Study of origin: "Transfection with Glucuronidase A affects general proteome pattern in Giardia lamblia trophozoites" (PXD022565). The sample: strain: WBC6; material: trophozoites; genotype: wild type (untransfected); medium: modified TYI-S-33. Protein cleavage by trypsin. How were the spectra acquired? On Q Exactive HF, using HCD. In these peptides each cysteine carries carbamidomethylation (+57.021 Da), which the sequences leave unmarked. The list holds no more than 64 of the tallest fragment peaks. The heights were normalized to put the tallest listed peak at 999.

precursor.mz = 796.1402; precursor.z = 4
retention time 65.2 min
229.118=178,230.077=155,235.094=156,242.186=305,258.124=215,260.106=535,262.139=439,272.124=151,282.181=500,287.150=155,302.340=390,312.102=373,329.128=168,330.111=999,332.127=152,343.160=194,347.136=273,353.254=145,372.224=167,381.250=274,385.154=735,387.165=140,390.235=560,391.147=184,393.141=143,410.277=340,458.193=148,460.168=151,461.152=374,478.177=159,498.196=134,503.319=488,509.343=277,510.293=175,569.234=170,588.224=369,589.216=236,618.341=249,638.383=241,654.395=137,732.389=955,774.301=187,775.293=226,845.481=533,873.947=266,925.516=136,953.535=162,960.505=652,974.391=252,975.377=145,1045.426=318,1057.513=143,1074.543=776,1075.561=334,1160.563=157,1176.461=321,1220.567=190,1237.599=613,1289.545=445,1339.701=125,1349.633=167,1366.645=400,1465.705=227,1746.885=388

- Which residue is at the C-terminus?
  K, that is, lysine.

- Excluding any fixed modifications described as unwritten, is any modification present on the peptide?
  No, there is none to report.

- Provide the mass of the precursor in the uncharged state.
  3180.532 Da; that is (m/z − 1.00728) times 4.

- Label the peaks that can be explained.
  int(VE) 229.118
int(ND) 230.077
int(LK) 242.186
int(WA) 258.124
int(MQ) 260.106
y2 262.139
int(AEA) 272.124
int(PAL) 282.181
b3-H2O 329.128
b3-NH3 330.111
int(EAM) 332.127
int(NDI) 343.160
b3 347.136
y3-H2O 372.224
int(PALV) 381.250
int(WAE) 387.165
y3 390.235
int(MMQ) 391.147
int(YND) 393.141
int(LKPA) 410.277
b4-H2O 460.168
b4-NH3 461.152
b4 478.177
y4 503.319
int(PALVE) 510.293
b5-H2O 588.224
b5-NH3 589.216
y5 618.341
y6 732.389
b6-H2O 774.301
b6-NH3 775.293
y7 845.481
y15 2+ 873.947
y8 960.505
b8-H2O 974.391
b8-NH3 975.377
b9-H2O 1045.426
y9-NH3 1057.513
y9 1074.543
b10-H2O 1176.461
y10-NH3 1220.567
y10 1237.599
b11-H2O 1289.545
y11-NH3 1349.633
y11 1366.645
y12 1465.705
y15 1746.885

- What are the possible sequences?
  QSMMQWAEAMLKPALVEYNDINDIKDK - very high

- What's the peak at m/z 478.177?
  m/z 478.177 corresponds to b4, i.e. the first 4 residues (QSMM), charge 1+.

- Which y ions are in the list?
  y2, y3, y4, y5, y6, y7, y8, y9, y10, y11, y12 and y15.

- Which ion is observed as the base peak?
  The ion b3-NH3 gives the peak at m/z 330.111; it corresponds to the first 3 residues (QSM), charge 1+ after loss of ammonia.